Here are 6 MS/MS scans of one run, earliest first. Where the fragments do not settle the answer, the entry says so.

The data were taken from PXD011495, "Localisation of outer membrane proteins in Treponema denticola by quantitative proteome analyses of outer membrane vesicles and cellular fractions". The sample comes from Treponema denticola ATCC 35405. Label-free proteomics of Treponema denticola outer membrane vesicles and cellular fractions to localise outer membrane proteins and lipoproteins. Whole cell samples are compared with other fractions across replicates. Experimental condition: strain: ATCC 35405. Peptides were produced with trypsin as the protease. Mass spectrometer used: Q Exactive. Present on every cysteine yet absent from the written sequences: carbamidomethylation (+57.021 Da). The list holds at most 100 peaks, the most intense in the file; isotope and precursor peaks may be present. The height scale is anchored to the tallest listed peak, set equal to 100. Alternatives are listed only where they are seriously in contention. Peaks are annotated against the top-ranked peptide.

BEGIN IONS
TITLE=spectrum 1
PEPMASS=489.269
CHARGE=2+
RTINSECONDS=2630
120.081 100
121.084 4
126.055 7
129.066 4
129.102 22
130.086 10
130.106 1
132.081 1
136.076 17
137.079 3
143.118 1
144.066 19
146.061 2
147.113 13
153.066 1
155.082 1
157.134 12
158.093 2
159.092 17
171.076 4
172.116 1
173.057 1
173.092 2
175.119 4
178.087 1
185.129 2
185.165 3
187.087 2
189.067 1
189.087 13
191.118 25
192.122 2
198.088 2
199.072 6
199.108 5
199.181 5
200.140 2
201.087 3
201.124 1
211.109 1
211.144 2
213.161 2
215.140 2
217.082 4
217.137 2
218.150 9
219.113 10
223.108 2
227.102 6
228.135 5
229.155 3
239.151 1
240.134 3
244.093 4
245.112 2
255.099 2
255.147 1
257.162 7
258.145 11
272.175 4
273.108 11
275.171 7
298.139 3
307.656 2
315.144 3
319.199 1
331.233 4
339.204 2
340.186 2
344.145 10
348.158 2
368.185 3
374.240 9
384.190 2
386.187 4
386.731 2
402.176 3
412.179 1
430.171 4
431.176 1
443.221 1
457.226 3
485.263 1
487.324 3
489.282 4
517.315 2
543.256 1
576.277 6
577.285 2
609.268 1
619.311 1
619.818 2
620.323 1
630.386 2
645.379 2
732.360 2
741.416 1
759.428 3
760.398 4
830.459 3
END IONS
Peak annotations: 147.11 is y1, 275.17 is y2, 374.24 is y3, 487.32 is y4, 630.39 is y5, 759.43 is y6, 830.46 is y7, 219.11 is b2, 348.16 is b3, 129.10 is y1-H2O, 130.09 is y1-NH3, 257.16 is y2-H2O, 258.15 is y2-NH3, 741.42 is y6-H2O, 191.12 is a2, 344.15 is int(AEE(me)), 457.23 is int(AEE(me)I), 485.26 is int(EE(me)IV), 120.08 is immonium F, 121.08 is immonium F M+1, 130.11 is y1-H2O M+1, 192.12 is a2 M+1
ID: FAEE(me)IVQK, highly likely, 85%

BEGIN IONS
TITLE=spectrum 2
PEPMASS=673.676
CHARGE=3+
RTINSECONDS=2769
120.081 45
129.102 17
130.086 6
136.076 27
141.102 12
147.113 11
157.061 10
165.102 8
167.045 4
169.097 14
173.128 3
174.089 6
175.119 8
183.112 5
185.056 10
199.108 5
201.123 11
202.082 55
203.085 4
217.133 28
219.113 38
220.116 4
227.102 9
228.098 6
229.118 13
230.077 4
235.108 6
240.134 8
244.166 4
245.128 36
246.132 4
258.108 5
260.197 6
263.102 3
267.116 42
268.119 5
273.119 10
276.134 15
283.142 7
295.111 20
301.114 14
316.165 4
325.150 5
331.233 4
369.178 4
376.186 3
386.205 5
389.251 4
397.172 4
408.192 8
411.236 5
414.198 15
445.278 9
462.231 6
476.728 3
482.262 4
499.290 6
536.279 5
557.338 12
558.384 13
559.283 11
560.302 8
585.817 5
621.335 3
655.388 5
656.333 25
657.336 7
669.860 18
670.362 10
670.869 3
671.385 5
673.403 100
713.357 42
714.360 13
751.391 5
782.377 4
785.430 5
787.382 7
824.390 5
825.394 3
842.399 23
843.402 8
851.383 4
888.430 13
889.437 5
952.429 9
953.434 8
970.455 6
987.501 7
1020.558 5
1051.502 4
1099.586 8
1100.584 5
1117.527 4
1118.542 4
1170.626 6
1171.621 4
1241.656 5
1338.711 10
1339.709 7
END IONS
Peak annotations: 147.11 is y1, 389.25 is y3, 557.34 is y5, 671.39 is y6, 785.43 is y7, 1099.59 is y11, 1170.63 is y12, 585.82 is y12++, 1241.66 is y13, 621.34 is y13++, 1338.71 is y14, 669.86 is y14++, 751.39 is y15++, 202.08 is b2, 273.12 is b3, 129.10 is y1-H2O, 130.09 is y1-NH3, 185.06 is b2-NH3, 174.09 is a2, 240.13 is int(PAA), 283.14 is int(NAP), 316.17 is int(APF), 408.19 is int(PFY), 411.24 is int(PANK), 120.08 is immonium F, 136.08 is immonium Y, 203.09 is b2 M+1, 670.36 is y14++ M+1, 670.87 is y14++ M+2, 1100.58 is y11 M+1, 1171.62 is y12 M+1, 1339.71 is y14 M+1
ID: SNAPFYPAAGGSLNNPANKK at M+1, almost certain, 99%

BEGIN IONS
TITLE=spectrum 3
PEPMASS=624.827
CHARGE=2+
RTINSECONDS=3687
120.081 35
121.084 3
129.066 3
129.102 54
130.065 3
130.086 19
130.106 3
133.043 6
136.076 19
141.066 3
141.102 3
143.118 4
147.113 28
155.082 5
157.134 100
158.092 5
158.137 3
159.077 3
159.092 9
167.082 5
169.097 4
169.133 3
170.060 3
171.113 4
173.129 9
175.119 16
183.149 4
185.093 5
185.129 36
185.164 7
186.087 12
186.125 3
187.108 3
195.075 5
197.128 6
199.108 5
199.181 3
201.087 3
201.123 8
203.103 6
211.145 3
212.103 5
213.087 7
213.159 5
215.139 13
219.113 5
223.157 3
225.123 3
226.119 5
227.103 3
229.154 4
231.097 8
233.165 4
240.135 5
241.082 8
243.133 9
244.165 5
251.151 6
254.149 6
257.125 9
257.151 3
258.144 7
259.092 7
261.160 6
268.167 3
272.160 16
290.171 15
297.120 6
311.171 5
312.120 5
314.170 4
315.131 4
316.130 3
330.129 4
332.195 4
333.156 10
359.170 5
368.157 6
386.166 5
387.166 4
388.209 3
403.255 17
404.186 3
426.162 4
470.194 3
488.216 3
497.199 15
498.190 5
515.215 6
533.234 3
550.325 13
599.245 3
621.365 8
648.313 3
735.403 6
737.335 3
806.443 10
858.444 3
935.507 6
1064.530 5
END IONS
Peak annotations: 147.11 is y1, 290.17 is y2, 403.26 is y3, 550.33 is y4, 621.37 is y5, 735.40 is y6, 806.44 is y7, 1064.53 is y9, 185.13 is b2, 314.17 is b3, 129.10 is y1-H2O, 130.09 is y1-NH3, 272.16 is y2-H2O, 157.13 is a2, 257.13 is int(ANA), 297.12 is int(EAN-H2O), 312.12 is int(EEA-H2O), 315.13 is int(EAN), 330.13 is int(EEA), 332.20 is int(AFL), 333.16 is int(NAF), 386.17 is int(EANA), 120.08 is immonium F, 121.08 is immonium F M+1, 130.11 is y1-H2O M+1, 158.14 is a2 M+1
ID: ALEEANAFLE(me)K, highly likely, 90%

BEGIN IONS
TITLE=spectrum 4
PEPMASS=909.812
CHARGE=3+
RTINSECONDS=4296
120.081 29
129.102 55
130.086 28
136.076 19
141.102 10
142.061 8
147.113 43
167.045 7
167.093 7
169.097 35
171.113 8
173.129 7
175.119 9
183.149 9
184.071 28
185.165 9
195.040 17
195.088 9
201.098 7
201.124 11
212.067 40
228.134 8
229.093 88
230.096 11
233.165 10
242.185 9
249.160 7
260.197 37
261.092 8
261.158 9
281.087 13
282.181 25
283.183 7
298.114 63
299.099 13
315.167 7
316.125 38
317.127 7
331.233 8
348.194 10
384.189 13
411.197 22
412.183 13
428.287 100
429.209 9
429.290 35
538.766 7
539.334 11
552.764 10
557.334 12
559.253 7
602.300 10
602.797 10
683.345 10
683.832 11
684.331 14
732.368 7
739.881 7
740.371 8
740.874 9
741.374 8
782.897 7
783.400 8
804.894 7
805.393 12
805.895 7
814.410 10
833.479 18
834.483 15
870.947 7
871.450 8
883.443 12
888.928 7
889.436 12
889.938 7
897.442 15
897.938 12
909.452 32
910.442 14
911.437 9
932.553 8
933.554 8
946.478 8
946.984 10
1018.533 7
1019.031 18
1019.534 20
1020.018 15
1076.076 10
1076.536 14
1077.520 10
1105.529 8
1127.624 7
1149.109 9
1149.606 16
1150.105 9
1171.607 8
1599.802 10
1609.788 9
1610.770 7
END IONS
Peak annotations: 147.11 is y1, 260.20 is y2, 331.23 is y3, 428.29 is y4, 557.33 is y5, 833.48 is y7, 932.55 is y8, 1018.53 is y18++, 229.09 is b2, 316.13 is b3, 429.21 is b4, 946.48 is b17++, 129.10 is y1-H2O, 130.09 is y1-NH3, 242.19 is y2-H2O, 212.07 is b2-NH3, 298.11 is b3-H2O, 299.10 is b3-NH3, 411.20 is b4-H2O, 412.18 is b4-NH3, 559.25 is b5-NH3, 201.10 is a2, 141.10 is int(PA-CO), 167.09 is int(GH-CO), 169.10 is int(PA), 173.13 is int(SL-CO), 195.09 is int(GH), 201.12 is int(SL), 233.17 is int(LF-CO), 261.16 is int(LF), 282.18 is int(PAL), 315.17 is int(NSL), 348.19 is int(SLF), 120.08 is immonium F, 136.08 is immonium Y, 230.10 is b2 M+1, 283.18 is int(PAL) M+1, 317.13 is b3 M+1, 429.29 is y4 M+1, 834.48 is y7 M+1, 933.55 is y8 M+1, 946.98 is b17++ M+1, 1019.03 is y18++ M+1, 1019.53 is y18++ M+2
ID: NNSLFIPLRGENQDGHVYIEPALK at M+3, about even, 45% or NNSLFIPLRGEN(deam)QDGHVYIEPALK at M+2, about even, 40% or NNSLFIPLRGENQ(deam)DGHVYIEPALK at M+2, less likely, 10%
Either deamidation, or the instrument picked a heavier isotope.

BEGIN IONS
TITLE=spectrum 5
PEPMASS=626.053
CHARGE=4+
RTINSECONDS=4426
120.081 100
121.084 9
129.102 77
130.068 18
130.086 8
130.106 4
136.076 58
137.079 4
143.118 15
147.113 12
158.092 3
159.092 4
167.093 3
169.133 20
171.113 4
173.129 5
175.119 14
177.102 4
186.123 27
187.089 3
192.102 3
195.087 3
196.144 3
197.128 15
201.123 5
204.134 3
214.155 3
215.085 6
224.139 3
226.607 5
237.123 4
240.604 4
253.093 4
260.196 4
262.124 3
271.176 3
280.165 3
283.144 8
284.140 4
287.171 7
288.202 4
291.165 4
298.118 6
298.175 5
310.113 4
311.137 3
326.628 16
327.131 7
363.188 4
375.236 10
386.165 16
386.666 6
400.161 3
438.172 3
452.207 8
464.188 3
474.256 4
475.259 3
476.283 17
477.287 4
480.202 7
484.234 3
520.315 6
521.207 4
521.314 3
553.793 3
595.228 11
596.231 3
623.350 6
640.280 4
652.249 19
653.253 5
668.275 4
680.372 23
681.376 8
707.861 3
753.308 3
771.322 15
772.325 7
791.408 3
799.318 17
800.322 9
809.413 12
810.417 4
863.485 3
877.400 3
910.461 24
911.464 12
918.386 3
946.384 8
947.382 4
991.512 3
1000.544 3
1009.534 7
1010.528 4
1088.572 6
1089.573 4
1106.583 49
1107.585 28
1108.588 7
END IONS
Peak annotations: 175.12 is y1, 288.20 is y2, 375.24 is y3, 476.28 is y4, 623.35 is y5, 680.37 is y6, 809.41 is y7, 910.46 is y8, 1009.53 is y9, 1106.58 is y10, 553.79 is y10++, 215.09 is b2, 480.20 is b5, 240.60 is b5++, 595.23 is b6, 298.12 is b6++, 652.25 is b7, 326.63 is b7++, 799.32 is b8, 400.16 is b8++, 946.38 is b9, 158.09 is y1-NH3, 271.18 is y2-NH3, 791.41 is y7-H2O, 991.51 is y9-H2O, 1088.57 is y10-H2O, 130.07 is a1, 187.09 is a2, 452.21 is a5, 771.32 is a8, 918.39 is a9, 167.09 is int(GH-CO), 169.13 is int(PV-CO), 173.13 is int(VT-CO), 186.12 is int(GK), 195.09 is int(GH), 197.13 is int(PV), 201.12 is int(VT), 253.09 is int(HD), 280.17 is int(PVT-H2O), 283.14 is int(FY-CO), 287.17 is int(TGK), 298.18 is int(PVT), 310.11 is int(GHD), 311.14 is int(FY), 120.08 is immonium F, 136.08 is immonium Y, 121.08 is immonium F M+1, 137.08 is immonium Y M+1, 327.13 is b7++ M+1, 477.29 is y4 M+1, 596.23 is b6 M+1, 653.25 is b7 M+1, 681.38 is y6 M+1, 772.33 is a8 M+1, 800.32 is b8 M+1, 810.42 is y7 M+1, 911.46 is y8 M+1, 947.38 is b9 M+1, 1010.53 is y9 M+1, 1089.57 is y10-H2O M+1, 1107.59 is y10 M+1, 1108.59 is y10 M+2
ID: (+26)-MGAGHDGFFYTGKPVTEGFTSIR, highly likely, 90%

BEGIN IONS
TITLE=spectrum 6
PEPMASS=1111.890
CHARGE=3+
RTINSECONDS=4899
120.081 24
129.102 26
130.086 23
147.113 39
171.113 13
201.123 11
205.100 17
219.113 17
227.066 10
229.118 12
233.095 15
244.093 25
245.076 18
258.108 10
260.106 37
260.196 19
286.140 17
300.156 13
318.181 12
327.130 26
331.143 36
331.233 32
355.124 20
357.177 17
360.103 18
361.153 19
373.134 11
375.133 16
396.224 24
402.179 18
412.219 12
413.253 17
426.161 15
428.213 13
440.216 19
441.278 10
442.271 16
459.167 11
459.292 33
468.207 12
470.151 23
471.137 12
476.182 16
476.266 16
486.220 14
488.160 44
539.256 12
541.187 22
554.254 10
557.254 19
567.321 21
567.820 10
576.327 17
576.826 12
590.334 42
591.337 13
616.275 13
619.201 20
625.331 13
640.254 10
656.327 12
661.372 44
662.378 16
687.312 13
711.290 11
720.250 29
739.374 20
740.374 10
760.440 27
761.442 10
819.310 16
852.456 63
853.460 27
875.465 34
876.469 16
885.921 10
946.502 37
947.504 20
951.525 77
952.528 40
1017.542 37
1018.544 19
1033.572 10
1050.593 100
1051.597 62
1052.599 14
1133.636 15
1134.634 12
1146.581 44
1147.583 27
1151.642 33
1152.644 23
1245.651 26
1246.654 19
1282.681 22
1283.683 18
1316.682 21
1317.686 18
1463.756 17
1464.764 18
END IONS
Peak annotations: 147.11 is y1, 260.20 is y2, 331.23 is y3, 459.29 is y4, 590.33 is y5, 661.37 is y6, 760.44 is y7, 875.47 is y8, 946.50 is y9, 1017.54 is y10, 1146.58 is y11, 1245.65 is y12, 1316.68 is y13, 1463.76 is y14, 413.25 is b4, 625.33 is b6, 739.37 is b7, 852.46 is b8, 951.53 is b9, 476.27 is b9++, 1050.59 is b10, 1151.64 is b11, 576.33 is b11++, 1282.68 is b12, 129.10 is y1-H2O, 130.09 is y1-NH3, 441.28 is y4-H2O, 396.22 is b4-NH3, 1033.57 is b10-NH3, 1133.64 is b11-H2O, 567.32 is b11-H2O++, 171.11 is int(GI), 201.12 is int(VT), 205.10 is int(TM-CO), 219.11 is int(FA), 227.07 is int(DE-H2O), 229.12 is int(VE), 233.10 is int(TM), 244.09 is int(QD), 245.08 is int(DE), 258.11 is int(AAD), 260.11 is int(MQ), 286.14 is int(ADV), 300.16 is int(AVE), 318.18 is int(VFA), 327.13 is int(NPD), 331.14 is int(AMQ), 355.12 is int(QDE-H2O), 357.18 is int(AADV), 360.10 is int(DED), 361.15 is int(TMQ), 373.13 is int(QDE), 375.13 is int(MQD), 402.18 is int(AMQA), 440.22 is int(INPD), 476.18 is int(TMQD), 488.16 is int(QDED), 120.08 is immonium F, 567.82 is b11-H2O++ M+1, 576.83 is b11++ M+1, 591.34 is y5 M+1, 662.38 is y6 M+1, 740.37 is b7 M+1, 761.44 is y7 M+1, 853.46 is b8 M+1, 876.47 is y8 M+1, 947.50 is y9 M+1, 952.53 is b9 M+1, 1018.54 is y10 M+1, 1051.60 is b10 M+1, 1052.60 is b10 M+2, 1134.63 is b11-H2O M+1, 1147.58 is y11 M+1, 1152.64 is b11 M+1, 1246.65 is y12 M+1, 1283.68 is b12 M+1, 1317.69 is y13 M+1, 1464.76 is y14 M+1
ID: KGINPDNIVVTMQDEDVFAVEAADVAMQAIK at M+2, almost certain, 98%